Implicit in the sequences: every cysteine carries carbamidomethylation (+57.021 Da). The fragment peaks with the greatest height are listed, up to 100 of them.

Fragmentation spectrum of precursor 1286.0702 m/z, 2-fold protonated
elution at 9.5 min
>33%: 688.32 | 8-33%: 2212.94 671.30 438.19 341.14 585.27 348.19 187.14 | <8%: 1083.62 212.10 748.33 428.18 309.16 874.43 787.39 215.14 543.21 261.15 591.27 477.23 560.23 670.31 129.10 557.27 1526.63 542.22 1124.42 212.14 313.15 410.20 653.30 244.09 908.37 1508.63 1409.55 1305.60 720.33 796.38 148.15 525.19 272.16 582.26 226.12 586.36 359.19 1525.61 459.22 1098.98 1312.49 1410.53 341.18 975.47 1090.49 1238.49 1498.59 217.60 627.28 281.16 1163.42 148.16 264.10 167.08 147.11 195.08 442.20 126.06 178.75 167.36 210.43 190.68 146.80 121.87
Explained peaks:
147.11,y1
261.15,y2
348.19,y3
477.23,y4
591.27,y5
688.32,y6
787.39,y7
874.43,y8
975.47,y9
1305.60,y12
653.30,y12(2+)
2212.94,y19
215.14,b2
272.16,b3
359.19,b4
796.38,b8
129.10,y1-18
459.22,y4-18
670.31,y6-18
671.30,y6-17
341.18,b4-18
187.14,a2
212.10,PN internal
244.09,NE internal
309.16,PPN internal
341.14,PNE internal
428.18,PNES internal
438.19,PPNE internal
542.22,PNESN internal
585.27,PPNEF internal
748.33,PPNEFY internal
Candidate peptides:
#1 TIGSPPNEFYCSENTSVPNESNK (confidence 99%)
Formula: C108H163N29O42S
Theoretical neutral mass: 2570.1231 Da
Precursor error: +1.1 ppm
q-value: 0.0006
Stretches of unproven order: T1-I2, P5-E8, F9-C11, S12-N14

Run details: Enzymatic digestion was performed using trypsin. MS/MS acquired on Orbitrap Fusion Lumos.